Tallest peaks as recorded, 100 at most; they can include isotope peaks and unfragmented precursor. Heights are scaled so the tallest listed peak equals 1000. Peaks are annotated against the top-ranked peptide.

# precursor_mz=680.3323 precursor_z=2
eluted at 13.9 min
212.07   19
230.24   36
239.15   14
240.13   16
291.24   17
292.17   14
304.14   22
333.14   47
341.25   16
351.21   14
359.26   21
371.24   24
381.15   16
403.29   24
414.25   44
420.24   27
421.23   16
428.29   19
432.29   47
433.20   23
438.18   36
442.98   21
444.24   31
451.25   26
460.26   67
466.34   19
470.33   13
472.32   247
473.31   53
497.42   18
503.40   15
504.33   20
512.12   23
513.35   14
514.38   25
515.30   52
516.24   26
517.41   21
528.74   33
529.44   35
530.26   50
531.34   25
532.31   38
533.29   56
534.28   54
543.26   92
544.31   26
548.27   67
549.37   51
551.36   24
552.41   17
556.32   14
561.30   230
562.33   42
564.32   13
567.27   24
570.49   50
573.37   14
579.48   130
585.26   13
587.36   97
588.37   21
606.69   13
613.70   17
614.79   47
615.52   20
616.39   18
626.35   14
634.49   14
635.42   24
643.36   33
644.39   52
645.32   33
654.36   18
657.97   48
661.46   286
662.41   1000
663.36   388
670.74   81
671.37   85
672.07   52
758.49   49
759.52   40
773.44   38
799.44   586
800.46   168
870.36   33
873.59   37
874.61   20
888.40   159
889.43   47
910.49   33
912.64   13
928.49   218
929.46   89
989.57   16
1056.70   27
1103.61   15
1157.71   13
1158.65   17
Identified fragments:
* 799.44 = y7+
* 472.32 = y4+
* 561.30 = b5+
* 928.49 = y8+
* 800.46 = y7+ isotope
* 888.40 = b8+
* 579.48 = y10++
* 587.36 = y5+
* 543.26 = b5-H2O+
* 929.46 = y8+ isotope
* 671.37 = precursor-H2O++
* 533.29 = a5+
* 473.31 = y4+ isotope
* 889.43 = b8+ isotope
* 432.29 = b4+
* 414.25 = b4-H2O+
* 562.33 = b5+ isotope
* 773.44 = b7+
* 870.36 = b8-H2O+
* 910.49 = y8-H2O+
* 1056.70 = y9+
* 371.24 = y3+
* 304.14 = b3+
* 588.37 = y5+ isotope
Proposed peptide: MATKEPDDTPVR, high
Chemical formula: C56H94N16O21S
Calculated monoisotopic mass: 1358.6500 Da
Error: +0.0 ppm
Share of listed intensity explained: 41%
Protein match: DEAD-box ATP-dependent RNA helicase CshA (cshA, P96614)
Position in protein: 422-433
Protein's organism: Bacillus subtilis
Neutral mass: 1358.650 Da
Stretches of unproven order: M1-A2, P6-D7, P10-R12

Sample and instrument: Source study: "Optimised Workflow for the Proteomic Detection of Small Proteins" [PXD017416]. Sample source (organism): Bacillus subtilis subsp. subtilis str. 168. Experimental condition: strain: 168 trp+; material: cells (intracellular proteins); extract: Arg-C digest; method: LTQ Orbitrap Elite, CID. The experiment used CID for fragmentation. Fragments were measured at unit resolution, so match them within 0.5 m/z.